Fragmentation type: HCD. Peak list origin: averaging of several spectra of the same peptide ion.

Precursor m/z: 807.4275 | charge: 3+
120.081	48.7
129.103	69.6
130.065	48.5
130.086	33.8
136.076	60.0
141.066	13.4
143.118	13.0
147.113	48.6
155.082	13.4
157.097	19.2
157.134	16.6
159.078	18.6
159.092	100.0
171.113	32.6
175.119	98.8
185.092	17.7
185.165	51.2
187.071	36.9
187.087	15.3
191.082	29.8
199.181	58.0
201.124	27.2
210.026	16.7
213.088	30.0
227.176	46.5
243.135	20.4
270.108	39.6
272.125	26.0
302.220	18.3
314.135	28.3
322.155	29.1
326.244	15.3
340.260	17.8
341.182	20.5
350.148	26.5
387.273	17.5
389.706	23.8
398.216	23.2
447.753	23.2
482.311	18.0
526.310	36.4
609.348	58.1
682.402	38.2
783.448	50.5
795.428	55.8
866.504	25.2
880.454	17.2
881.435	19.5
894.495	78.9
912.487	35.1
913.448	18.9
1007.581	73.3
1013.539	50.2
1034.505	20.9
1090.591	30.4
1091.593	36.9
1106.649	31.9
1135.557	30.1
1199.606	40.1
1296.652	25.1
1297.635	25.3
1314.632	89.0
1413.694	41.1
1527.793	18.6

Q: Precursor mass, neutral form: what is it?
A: The value is 2419.261 Da, the product of (m/z − 1.00728) and 3.

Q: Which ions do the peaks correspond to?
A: 175.119 -> y1 +R, 526.310 -> y4 +TLH, 682.402 -> y6 +GV, 783.448 -> y7 +T, 912.487 -> y8 +E, 1013.539 -> y9 +T, 1199.606 -> y11 +GE, 1314.632 -> y12 +N(+0.98), 1413.694 -> y13 +V, 609.348 -> b6, 795.428 -> b7 +W, 398.216 -> b7(2+), 894.495 -> b8 +V, 447.753 -> b8(2+), 1007.581 -> b9 +L, 1106.649 -> b10 +V, 389.706 -> b7-NH3(2+), 866.504 -> a8, 129.103 -> int. GV-CO, 141.066 -> int. TG-H2O, 157.097 -> int. GV, 159.078 -> int. TG, 187.071 -> int. GE, 201.124 -> int. VT, 272.125 -> int. VN(+0.98)G, 159.092 -> immonium W

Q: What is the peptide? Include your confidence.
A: GRAPLNWVLVN(+0.98)GETETGVTLHR, high

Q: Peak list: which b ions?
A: b6, b7, b8, b9 and b10.

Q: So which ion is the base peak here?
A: m/z 159.092 is labelled immonium W, which refers to the immonium ion of tryptophan.